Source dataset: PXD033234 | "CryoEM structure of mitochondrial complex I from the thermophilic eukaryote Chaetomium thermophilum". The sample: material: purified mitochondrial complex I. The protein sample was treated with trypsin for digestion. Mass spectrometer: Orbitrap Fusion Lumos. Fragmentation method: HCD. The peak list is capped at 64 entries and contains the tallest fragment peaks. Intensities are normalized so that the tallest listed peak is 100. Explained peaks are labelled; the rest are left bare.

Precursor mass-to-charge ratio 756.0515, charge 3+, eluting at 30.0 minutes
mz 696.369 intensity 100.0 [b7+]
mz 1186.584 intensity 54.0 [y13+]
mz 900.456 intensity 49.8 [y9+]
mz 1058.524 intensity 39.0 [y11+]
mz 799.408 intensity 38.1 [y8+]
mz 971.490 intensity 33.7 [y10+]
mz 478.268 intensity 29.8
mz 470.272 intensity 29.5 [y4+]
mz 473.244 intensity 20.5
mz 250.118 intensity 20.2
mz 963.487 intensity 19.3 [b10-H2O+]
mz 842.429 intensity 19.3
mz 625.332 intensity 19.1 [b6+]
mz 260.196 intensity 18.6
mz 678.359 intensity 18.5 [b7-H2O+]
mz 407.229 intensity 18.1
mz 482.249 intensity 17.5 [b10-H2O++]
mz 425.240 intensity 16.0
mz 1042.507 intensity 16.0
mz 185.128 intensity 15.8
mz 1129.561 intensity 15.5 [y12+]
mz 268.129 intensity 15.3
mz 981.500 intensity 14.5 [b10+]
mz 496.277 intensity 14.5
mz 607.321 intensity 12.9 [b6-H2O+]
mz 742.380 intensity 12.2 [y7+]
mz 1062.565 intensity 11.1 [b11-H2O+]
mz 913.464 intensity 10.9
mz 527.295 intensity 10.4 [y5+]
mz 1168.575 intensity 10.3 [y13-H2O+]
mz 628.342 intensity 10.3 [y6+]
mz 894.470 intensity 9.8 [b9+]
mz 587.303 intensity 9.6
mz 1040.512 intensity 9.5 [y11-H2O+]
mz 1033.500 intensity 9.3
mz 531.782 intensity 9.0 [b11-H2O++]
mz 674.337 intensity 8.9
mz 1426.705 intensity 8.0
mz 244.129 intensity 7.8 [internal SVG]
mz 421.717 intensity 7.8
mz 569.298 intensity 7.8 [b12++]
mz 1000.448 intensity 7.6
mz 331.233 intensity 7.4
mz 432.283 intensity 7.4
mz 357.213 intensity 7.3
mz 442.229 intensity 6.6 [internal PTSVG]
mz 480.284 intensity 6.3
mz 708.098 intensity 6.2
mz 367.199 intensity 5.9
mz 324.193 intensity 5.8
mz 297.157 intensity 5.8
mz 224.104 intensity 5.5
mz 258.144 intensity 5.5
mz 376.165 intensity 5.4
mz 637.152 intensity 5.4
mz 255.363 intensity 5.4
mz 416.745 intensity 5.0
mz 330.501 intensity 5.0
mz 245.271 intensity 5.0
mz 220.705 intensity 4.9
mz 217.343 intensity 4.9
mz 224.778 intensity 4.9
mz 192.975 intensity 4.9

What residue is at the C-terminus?
Arginine (R).

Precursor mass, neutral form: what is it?
The calculation (m/z − 1.00728) × 3 returns 2265.133 Da.

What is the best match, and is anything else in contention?
HSVSTLAPTSVGASATGNTGPPTR
Reliability: 99%
Further peaks fit a co-eluting peptide: ALEEADKPKIDDTPASPDDLK (3+), giving 185.128 b2+; 260.196 y2+; 587.303 y5+; 674.337 y6+; 842.429 y8+; 1426.705 b13+